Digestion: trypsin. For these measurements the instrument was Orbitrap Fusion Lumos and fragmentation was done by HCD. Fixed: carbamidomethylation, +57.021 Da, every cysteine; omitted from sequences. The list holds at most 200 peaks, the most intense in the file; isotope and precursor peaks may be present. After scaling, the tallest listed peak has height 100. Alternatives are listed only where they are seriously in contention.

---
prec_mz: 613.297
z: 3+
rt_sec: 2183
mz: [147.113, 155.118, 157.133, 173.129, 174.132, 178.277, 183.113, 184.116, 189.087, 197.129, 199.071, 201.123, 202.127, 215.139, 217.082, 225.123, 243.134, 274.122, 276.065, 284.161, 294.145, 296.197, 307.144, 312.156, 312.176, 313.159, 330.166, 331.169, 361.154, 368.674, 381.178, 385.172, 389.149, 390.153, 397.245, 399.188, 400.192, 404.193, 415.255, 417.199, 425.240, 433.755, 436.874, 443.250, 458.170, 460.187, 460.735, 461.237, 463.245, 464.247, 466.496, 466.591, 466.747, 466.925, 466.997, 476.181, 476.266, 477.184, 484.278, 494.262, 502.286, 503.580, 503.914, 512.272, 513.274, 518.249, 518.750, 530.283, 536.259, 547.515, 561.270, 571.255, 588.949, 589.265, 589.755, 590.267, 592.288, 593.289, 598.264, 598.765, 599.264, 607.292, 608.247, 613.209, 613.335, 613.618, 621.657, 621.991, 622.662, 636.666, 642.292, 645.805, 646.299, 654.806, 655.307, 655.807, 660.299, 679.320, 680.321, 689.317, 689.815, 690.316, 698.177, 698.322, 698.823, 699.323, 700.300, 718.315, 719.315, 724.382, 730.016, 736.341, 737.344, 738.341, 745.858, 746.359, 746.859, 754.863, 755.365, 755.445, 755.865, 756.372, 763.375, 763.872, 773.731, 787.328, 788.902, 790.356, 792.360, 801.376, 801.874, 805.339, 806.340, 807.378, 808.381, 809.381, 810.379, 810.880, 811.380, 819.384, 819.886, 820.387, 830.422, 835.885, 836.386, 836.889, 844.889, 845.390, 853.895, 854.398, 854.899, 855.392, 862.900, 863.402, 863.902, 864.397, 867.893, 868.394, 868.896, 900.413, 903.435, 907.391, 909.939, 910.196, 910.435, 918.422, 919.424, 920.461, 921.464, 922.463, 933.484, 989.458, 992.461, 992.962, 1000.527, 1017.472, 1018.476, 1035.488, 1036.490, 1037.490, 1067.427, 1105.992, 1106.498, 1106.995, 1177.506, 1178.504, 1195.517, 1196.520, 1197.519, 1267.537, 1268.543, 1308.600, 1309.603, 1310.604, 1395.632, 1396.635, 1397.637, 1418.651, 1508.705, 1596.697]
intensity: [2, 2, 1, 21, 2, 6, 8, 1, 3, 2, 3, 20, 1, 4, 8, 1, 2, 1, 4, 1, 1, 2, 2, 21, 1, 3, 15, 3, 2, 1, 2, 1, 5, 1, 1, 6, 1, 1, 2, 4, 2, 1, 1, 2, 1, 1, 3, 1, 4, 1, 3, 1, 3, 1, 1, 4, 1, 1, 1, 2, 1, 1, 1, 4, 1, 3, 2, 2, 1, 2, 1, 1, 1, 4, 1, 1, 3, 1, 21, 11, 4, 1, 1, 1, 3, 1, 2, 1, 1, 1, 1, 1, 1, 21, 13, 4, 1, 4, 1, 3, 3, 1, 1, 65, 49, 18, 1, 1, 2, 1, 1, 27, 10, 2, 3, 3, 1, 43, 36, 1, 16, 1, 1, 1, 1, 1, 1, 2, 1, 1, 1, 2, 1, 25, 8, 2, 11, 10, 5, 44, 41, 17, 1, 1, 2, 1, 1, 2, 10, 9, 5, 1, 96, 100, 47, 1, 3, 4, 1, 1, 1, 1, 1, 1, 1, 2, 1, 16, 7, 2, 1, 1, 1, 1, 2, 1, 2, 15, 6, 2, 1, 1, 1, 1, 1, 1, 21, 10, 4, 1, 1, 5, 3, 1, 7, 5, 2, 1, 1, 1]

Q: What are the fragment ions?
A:
147.113 y1
307.144 y2
463.245 y3
592.288 y4
679.320 y5
736.341 y6
368.674 y6^2
807.378 y7
404.193 y7^2
920.461 y8
460.735 y8^2
1035.488 y9
518.249 y9^2
1195.517 y10
598.264 y10^2
1308.600 y11
654.806 y11^2
1395.632 y12
698.322 y12^2
754.863 y13^2
503.580 y13^3
819.384 y14^2
862.900 y15^2
201.123 b2
330.166 b3
443.250 b4
530.283 b5
918.422 b8
719.315 y6-NH3
790.356 y7-NH3
903.435 y8-NH3
1017.472 y9-H2O
1177.506 y10-H2O
1178.504 y10-NH3
589.755 y10-NH3^2
645.805 y11-H2O^2
689.317 y12-H2O^2
745.858 y13-H2O^2
810.379 y14-H2O^2
853.895 y15-H2O^2
183.113 b2-H2O
312.156 b3-H2O
425.240 b4-H2O
512.272 b5-H2O
900.413 b8-H2O
173.129 a2
415.255 a4
502.286 a5
607.292 precursor-H2O^3
189.087 int SE-CO
199.071 int SE-H2O
215.139 int EL-CO
217.082 int SE
225.123 int EL-H2O
243.134 int EL
274.122 int LC
276.065 int CD
361.154 int SLC
389.149 int LCD
417.199 int SELS
460.187 int CDLA
476.181 int SLCD
174.132 a2+i
184.116 b2-H2O+i
202.127 b2+i
313.159 b3-H2O+i
331.169 b3+i
390.153 int LCD+i
461.237 y8^2+i
464.247 y3+i
477.184 int SLCD+i
503.914 y13^3+i
513.274 b5-H2O+i
518.750 y9^2+i
593.289 y4+i
598.765 y10^2+i
599.264 y10^2+2i
655.307 y11^2+i
655.807 y11^2+2i
680.321 y5+i
689.815 y12-H2O^2+i
690.316 y12-H2O^2+2i
698.823 y12^2+i
699.323 y12^2+2i
737.344 y6+i
738.341 y6+2i
746.359 y13-H2O^2+i
746.859 y13-H2O^2+2i
755.365 y13^2+i
755.865 y13^2+2i
756.372 y13^2+3i
808.381 y7+i
809.381 y7+2i
810.880 y14-H2O^2+i
811.380 y14-H2O^2+2i
819.886 y14^2+i
820.387 y14^2+2i
854.398 y15-H2O^2+i
854.899 y15-H2O^2+2i
863.402 y15^2+i
863.902 y15^2+2i
864.397 y15^2+3i
919.424 b8+i
921.464 y8+i
922.463 y8+2i
1036.490 y9+i
1037.490 y9+2i
1196.520 y10+i
1197.519 y10+2i
1309.603 y11+i
1310.604 y11+2i
1396.635 y12+i
1397.637 y12+2i

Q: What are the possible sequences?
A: ISELSLCDLAGSERCK [high]